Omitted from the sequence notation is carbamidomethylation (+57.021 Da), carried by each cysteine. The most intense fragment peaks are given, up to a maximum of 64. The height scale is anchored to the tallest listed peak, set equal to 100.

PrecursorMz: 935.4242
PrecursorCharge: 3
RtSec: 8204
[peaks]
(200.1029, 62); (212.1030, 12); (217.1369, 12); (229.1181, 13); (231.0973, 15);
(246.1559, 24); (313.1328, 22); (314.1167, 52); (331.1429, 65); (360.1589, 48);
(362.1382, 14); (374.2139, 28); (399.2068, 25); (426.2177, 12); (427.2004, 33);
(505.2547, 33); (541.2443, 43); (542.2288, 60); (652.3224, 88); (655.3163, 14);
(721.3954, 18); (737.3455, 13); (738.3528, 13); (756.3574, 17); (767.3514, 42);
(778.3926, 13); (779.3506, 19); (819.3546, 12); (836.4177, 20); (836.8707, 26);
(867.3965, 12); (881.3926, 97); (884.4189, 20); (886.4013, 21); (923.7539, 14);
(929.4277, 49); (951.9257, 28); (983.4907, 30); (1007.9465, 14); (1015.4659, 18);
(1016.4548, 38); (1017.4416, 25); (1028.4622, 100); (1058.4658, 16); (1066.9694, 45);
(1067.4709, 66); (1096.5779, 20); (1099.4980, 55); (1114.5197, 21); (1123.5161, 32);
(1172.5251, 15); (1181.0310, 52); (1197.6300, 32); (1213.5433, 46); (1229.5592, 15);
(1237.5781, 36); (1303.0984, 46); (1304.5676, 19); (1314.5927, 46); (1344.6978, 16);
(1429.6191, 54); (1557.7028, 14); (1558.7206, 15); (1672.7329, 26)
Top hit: QAMLDLTEMVDKDTNAFNDFMQAR [0.99]
Calculated monoisotopic mass: 2803.2615 Da
Precursor error: -3.8 ppm
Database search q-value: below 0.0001
From protein: Formimidoyltransferase-cyclodeaminase (NEMVEDRAFT_v1g162049, A7RRV9)
Organism: Nematostella vectensis
Order not shown by the fragments: Q1-A2, A23-R24
Marked peaks: 200.1029 = b2 | 229.1181 = internal LD | 231.0973 = internal TE | 246.1559 = y2 | 313.1328 = b3-H2O | 314.1167 = b3-NH3 | 331.1429 = b3 | 360.1589 = internal MLD | 362.1382 = internal TEM | 374.2139 = y3 | 426.2177 = b4-H2O | 427.2004 = b4-NH3 | 505.2547 = y4 | 541.2443 = b5-H2O | 542.2288 = b5-NH3 | 652.3224 = y5 | 655.3163 = b6-NH3 | 756.3574 = b7-NH3 | 767.3514 = y6 | 779.3506 = y13 2+ | 836.8707 = y14 2+ | 881.3926 = y7 | 884.4189 = b8-H2O | 886.4013 = y15 2+ | 929.4277 = prec-H2O 3+ | 951.9257 = y16 2+ | 1007.9465 = y17-NH3 2+ | 1015.4659 = b9-H2O | 1016.4548 = y17 2+ | 1028.4622 = y8 | 1058.4658 = y18-NH3 2+ | 1066.9694 = y18 2+ | 1067.4709 = y18 2+ isotope | 1099.4980 = y9 | 1114.5197 = b10-H2O | 1123.5161 = y19 2+ | 1172.5251 = y20-NH3 2+ | 1181.0310 = y20 2+ | 1213.5433 = y10 | 1229.5592 = b11-H2O | 1237.5781 = y21 2+ | 1303.0984 = y22 2+ | 1314.5927 = y11 | 1429.6191 = y12 | 1557.7028 = y13 | 1672.7329 = y14
Further peaks fit a co-eluting peptide: VTDPNFTLFDFAQSLR (2+, m/z 935.97): 721.3954 = y6 | 983.4907 = y8 | 1096.5779 = y9 | 1197.6300 = y10 | 1344.6978 = y11

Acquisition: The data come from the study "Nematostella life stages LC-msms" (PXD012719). Taxonomy: Nematostella vectensis. Proteins were cut into peptides with trypsin. The instrument was Q Exactive, and the fragmentation method was HCD.